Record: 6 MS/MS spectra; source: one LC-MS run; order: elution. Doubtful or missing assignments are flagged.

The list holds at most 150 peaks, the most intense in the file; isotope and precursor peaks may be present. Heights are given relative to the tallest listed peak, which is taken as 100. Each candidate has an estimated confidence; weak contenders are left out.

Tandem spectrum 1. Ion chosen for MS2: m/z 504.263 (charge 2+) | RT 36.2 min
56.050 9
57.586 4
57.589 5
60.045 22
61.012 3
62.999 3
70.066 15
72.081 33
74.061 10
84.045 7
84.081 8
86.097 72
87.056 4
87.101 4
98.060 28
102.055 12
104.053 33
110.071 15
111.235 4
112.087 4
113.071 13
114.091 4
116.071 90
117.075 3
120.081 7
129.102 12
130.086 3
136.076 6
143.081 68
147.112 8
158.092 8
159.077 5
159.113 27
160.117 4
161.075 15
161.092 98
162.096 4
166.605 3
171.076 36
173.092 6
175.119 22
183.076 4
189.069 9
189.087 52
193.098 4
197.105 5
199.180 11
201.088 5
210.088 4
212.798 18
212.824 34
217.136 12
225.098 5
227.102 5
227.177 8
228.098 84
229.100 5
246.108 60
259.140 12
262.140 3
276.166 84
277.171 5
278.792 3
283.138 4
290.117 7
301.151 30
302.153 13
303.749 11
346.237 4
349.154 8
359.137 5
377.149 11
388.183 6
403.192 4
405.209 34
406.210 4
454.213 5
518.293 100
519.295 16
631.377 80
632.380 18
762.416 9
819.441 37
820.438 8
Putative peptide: STGMIIETR
Assignment confidence: very high, 99%
PTMs: none; Monoisotopic mass: 1006.5117 Da
Peak assignments: 175.12 y1 +R, 276.17 y2 +T, 405.21 y3 +E, 518.29 y4 +I, 631.38 y5 +I, 762.42 y6 +M, 819.44 y7 +G, 189.09 b2 +ST, 246.11 b3 +G, 377.15 b4 +M, 158.09 y1-NH3, 259.14 y2-NH3, 388.18 y3-NH3, 171.08 b2-H2O, 228.10 b3-H2O, 359.14 b4-H2O, 60.05 a1, 161.09 a2, 349.15 a4, 159.08 TG internal, 161.08 GM-CO internal, 189.07 GM internal, 199.18 II-CO internal, 227.18 II internal, 290.12 TGM internal, 302.15 GMI internal, 74.06 imm. T, 84.05 imm. E-H2O, 86.10 imm. L/I, 102.06 imm. E, 104.05 imm. M, 112.09 imm. R-NH3, 87.10 imm. L/I iso1, 162.10 a2 iso1, 229.10 b3-H2O iso1, 277.17 y2 iso1, 406.21 y3 iso1, 519.30 y4 iso1, 632.38 y5 iso1, 820.44 y7 iso1

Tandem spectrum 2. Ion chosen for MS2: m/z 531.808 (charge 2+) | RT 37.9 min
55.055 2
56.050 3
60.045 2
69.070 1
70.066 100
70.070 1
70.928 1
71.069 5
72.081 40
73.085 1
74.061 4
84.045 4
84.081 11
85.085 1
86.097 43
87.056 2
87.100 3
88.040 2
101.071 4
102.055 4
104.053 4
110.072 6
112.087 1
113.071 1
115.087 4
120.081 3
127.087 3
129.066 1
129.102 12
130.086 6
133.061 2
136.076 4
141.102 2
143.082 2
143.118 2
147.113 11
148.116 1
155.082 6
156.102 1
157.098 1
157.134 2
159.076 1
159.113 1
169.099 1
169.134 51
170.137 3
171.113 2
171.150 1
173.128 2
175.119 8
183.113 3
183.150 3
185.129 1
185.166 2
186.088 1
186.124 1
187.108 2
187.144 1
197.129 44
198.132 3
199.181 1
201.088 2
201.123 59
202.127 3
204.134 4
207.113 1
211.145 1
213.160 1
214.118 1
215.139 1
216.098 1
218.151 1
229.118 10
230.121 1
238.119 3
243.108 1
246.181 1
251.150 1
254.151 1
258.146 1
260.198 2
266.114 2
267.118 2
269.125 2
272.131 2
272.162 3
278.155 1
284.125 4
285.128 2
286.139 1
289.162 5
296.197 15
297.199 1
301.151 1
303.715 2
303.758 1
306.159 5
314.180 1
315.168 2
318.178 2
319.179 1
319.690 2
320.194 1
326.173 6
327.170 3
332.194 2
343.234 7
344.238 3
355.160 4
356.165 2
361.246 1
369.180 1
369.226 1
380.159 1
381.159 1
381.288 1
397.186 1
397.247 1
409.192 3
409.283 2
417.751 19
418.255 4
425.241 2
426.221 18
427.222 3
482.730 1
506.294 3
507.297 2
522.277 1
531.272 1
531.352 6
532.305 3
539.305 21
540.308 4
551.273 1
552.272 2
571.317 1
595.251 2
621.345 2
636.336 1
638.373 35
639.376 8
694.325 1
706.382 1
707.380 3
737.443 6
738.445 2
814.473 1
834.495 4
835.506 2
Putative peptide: DLPVVIHNR
Assignment confidence: very high, 99%
PTMs: none; Monoisotopic mass: 1061.5982 Da
Peak assignments: 175.12 y1 +R, 289.16 y2 +N, 426.22 y3 +H, 539.31 y4 +I, 638.37 y5 +V, 319.69 y5²⁺, 737.44 y6 +V, 369.23 y6²⁺, 834.50 y7 +P, 417.75 y7²⁺, 229.12 b2 +DL, 326.17 b3 +P, 425.24 b4 +V, 409.19 y3-NH3, 522.28 y4-NH3, 621.35 y5-NH3, 506.29 b5-H2O, 88.04 a1, 201.12 a2, 397.25 a4, 169.13 PV-CO internal, 183.15 LP-CO internal, 185.17 VI-CO internal, 197.13 PV internal, 211.15 LP internal, 213.16 VI internal, 251.15 IH internal, 296.20 PVV internal, 409.28 LPVV internal, 70.07 imm. P, 72.08 imm. V, 86.10 imm. L/I, 87.06 imm. N, 110.07 imm. H, 112.09 imm. R-NH3, 71.07 imm. P iso1, 73.09 imm. V iso1, 87.10 imm. L/I iso1, 170.14 PV-CO internal iso1, 198.13 PV internal iso1, 202.13 a2 iso1, 230.12 b2 iso1, 297.20 PVV internal iso1, 320.19 y5²⁺ iso1, 418.26 y7²⁺ iso1, 427.22 y3 iso1, 540.31 y4 iso1, 639.38 y5 iso1, 738.45 y6 iso1

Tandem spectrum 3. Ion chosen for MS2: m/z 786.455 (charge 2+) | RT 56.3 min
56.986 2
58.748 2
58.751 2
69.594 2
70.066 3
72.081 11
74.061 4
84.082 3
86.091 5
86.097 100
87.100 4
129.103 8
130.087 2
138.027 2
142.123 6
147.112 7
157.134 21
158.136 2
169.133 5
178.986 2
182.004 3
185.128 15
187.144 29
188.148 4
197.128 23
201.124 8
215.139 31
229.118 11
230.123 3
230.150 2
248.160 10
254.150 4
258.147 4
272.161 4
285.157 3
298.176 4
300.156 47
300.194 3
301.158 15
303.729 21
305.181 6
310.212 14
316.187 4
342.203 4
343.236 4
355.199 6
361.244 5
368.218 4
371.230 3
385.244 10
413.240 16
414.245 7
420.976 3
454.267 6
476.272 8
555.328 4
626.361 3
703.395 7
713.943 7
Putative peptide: ITLTGVNAVNLDITK
Assignment confidence: high, 90%
PTMs: none; Monoisotopic mass: 1570.8930 Da
Peak assignments: 147.11 y1 +K, 248.16 y2 +T, 361.24 y3 +I, 476.27 y4 +D, 703.40 y6 +NL, 215.14 b2 +IT, 129.10 y1-H2O, 130.09 y1-NH3, 230.15 y2-H2O, 343.24 y3-H2O, 197.13 b2-H2O, 310.21 b3-H2O, 187.14 a2, 201.12 LD-CO internal, 229.12 LD internal, 254.15 LTG-H2O internal, 258.15 TGV internal, 272.16 LTG internal, 285.16 VNA internal, 298.18 TLT-H2O internal, 316.19 TLT internal, 342.20 LDI internal, 371.23 LTGV internal, 72.08 imm. V, 74.06 imm. T, 84.08 imm. K-NH3, 86.10 imm. L/I, 87.10 imm. L/I iso1, 188.15 a2 iso1, 230.12 LD internal iso1
Likely co-fragmented peptide: AIDLIDMTAAHLSAK (2+), giving 185.13 b2, 300.16 b3, 305.18 y3, 413.24 b4, 555.33 y5, 626.36 y6

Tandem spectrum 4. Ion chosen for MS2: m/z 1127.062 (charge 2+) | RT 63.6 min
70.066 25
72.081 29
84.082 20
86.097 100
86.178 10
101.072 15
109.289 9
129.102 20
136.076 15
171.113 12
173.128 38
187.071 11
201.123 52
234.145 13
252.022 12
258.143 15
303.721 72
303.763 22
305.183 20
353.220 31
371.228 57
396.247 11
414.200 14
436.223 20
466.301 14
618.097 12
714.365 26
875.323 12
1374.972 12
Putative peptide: SIIGIQDMGAAGLLSSSSEMASK
Assignment confidence: low, 60%
Peak assignments: 234.15 y2 +SK, 305.18 y3 +A, 436.22 y4 +M, 201.12 b2 +SI, 371.23 b4 +IG, 129.10 y1-H2O, 353.22 b4-H2O, 466.30 b5-H2O, 173.13 a2, 171.11 IG internal, 414.20 GIQD internal, 84.08 imm. K-NH3, 86.10 imm. L/I, 101.07 imm. Q

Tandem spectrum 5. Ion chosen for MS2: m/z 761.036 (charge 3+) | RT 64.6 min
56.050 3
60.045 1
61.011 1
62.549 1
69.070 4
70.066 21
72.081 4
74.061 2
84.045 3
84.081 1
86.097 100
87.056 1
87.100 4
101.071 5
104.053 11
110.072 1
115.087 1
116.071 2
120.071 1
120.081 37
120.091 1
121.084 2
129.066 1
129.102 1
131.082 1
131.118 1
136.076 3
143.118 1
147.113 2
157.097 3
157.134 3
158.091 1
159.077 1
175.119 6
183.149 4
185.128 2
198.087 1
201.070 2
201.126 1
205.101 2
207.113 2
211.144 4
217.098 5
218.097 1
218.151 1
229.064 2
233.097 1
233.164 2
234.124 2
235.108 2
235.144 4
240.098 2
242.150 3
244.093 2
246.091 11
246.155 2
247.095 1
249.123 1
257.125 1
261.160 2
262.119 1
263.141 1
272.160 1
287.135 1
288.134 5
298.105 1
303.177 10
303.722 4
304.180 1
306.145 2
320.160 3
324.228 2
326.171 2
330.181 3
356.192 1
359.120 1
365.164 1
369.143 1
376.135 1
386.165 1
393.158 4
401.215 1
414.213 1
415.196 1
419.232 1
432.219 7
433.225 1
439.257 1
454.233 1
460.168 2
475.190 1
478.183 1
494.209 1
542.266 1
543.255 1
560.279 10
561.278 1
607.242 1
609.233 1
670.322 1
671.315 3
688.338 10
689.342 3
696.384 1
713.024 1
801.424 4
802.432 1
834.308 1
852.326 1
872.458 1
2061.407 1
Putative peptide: MNFTDQDPLIFSAIQQEGAR
Assignment confidence: very high, 99%
PTMs: none; Monoisotopic mass: 2280.0845 Da; Source protein: Serine hydroxymethyltransferase (glyA, A0A3F3H747); Protein's organism: Fructobacillus tropaeoli
Peak assignments: 175.12 y1 +R, 246.16 y2 +A, 303.18 y3 +G, 432.22 y4 +E, 560.28 y5 +Q, 688.34 y6 +Q, 801.42 y7 +I, 401.22 y7²⁺, 872.46 y8 +A, 246.09 b2 +MN, 393.16 b3 +F, 494.21 b4 +T, 609.23 b5 +D, 852.33 b7 +QD, 158.09 y1-NH3, 414.21 y4-H2O, 415.20 y4-NH3, 542.27 y5-H2O, 543.26 y5-NH3, 670.32 y6-H2O, 671.32 y6-NH3, 229.06 b2-NH3, 376.14 b3-NH3, 834.31 b7-H2O, 218.10 a2, 365.16 a3, 129.07 GA internal, 131.08 SA-CO internal, 157.13 AI-CO internal, 159.08 SA internal, 183.15 PL-CO internal, 185.13 AI internal, 207.11 FS-CO internal, 211.14 PL internal, 217.10 FS-H2O internal, 233.16 IF-CO internal, 234.12 NF-CO internal, 235.11 FS internal, 242.15 IQ internal, 244.09 DQ internal, 249.12 FT internal, 257.13 QQ internal, 261.16 IF internal, 262.12 NF internal, 272.16 SAI internal, 288.13 FSA-H2O internal, 306.15 FSA internal, 324.23 PLI internal, 326.17 DPL internal, 359.12 DQD internal, 386.17 QQE internal, 439.26 DPLI internal, 454.23 QDPL internal, 460.17 TDQD internal, 60.05 imm. S, 70.07 imm. P, 74.06 imm. T, 84.05 imm. E-H2O, 86.10 imm. L/I, 87.06 imm. N, 101.07 imm. Q, 104.05 imm. M, 120.08 imm. F, 87.10 imm. L/I iso1, 121.08 imm. F iso1, 247.10 b2 iso1, 304.18 y3 iso1, 433.23 y4 iso1, 561.28 y5 iso1, 689.34 y6 iso1, 802.43 y7 iso1

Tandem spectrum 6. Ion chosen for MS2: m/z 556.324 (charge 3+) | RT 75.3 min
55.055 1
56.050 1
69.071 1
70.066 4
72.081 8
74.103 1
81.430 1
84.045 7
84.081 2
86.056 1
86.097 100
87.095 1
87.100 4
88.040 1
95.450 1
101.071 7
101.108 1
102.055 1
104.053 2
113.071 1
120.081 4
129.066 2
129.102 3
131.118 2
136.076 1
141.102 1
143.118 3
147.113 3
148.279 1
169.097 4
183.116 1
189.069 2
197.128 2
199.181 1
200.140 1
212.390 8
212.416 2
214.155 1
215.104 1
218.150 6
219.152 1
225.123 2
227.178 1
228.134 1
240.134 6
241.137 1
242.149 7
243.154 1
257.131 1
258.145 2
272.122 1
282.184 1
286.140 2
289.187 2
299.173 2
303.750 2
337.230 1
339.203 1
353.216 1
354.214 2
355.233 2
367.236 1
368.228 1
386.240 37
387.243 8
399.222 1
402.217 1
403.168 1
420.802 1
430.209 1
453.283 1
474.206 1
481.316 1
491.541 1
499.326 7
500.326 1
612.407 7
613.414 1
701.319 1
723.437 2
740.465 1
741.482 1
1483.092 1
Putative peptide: AGLGMVDGILQLIPAAK
Assignment confidence: very high, 99%
PTMs: none; Monoisotopic mass: 1665.9488 Da; Source protein: Uracil phosphoribosyltransferase (upp, A0A3F3H0M6); Protein's organism: Fructobacillus tropaeoli
Peak assignments: 147.11 y1 +K, 218.15 y2 +A, 289.19 y3 +A, 386.24 y4 +P, 499.33 y5 +I, 612.41 y6 +L, 740.47 y7 +Q, 129.07 b2 +AG, 242.15 b3 +L, 299.17 b4 +G, 430.21 b5 +M, 129.10 y1-H2O, 200.14 y2-H2O, 368.23 y4-H2O, 723.44 y7-NH3, 101.07 a2, 214.16 a3, 402.22 a5, 141.10 PA-CO internal, 169.10 PA internal, 189.07 GM internal, 199.18 IL-CO internal, 215.10 VD internal, 227.18 IL internal, 228.13 GLG internal, 240.13 PAA internal, 272.12 VDG internal, 282.18 IPA internal, 286.14 DGI internal, 353.22 IPAA internal, 355.23 ILQ internal, 399.22 DGIL internal, 70.07 imm. P, 72.08 imm. V, 84.05 imm. Q-NH3, 84.08 imm. K-NH3, 86.10 imm. L/I, 88.04 imm. D, 101.11 imm. K, 104.05 imm. M, 87.10 imm. L/I iso1, 219.15 y2 iso1, 241.14 PAA internal iso1, 243.15 b3 iso1, 387.24 y4 iso1, 500.33 y5 iso1, 613.41 y6 iso1

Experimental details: organism=Fructobacillus tropaeoli. Recorded for this sample: strain: CRL 2034; material: cell-free extract; medium: MRSf; time: 24 h growth; extract: size-exclusion chromatography selenium peak fraction, trypsin digest. enzyme=trypsin. Run on Q Exactive HF, fragmented with HCD.